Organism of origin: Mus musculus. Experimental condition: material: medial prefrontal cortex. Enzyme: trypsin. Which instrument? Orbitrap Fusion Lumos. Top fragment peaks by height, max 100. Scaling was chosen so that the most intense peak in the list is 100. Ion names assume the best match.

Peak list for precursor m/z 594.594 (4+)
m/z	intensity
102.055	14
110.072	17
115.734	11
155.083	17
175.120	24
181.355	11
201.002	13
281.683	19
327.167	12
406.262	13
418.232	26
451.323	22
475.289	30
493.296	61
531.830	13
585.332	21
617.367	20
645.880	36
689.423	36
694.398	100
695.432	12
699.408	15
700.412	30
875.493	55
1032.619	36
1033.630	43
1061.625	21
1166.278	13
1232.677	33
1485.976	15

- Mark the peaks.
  {"175.120": "y1 +R", "1061.625": "y6", "617.367": "y8²⁺ +TA", "645.880": "y9²⁺ +G", "694.398": "y10²⁺ +P", "406.262": "b1 +(+304.21)-T", "493.296": "b2 +S", "689.423": "b4 +PV", "875.493": "b6 +EG", "475.289": "b2-H2O", "155.083": "internal PG", "327.167": "internal PGTA", "102.055": "Imm-E"}

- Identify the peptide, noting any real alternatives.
  (+304.21)-TSPVEGLPGTAPDLEK(+304.21)R (very strong, 99%)

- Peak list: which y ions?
  y1, y6, y8, y9 and y10.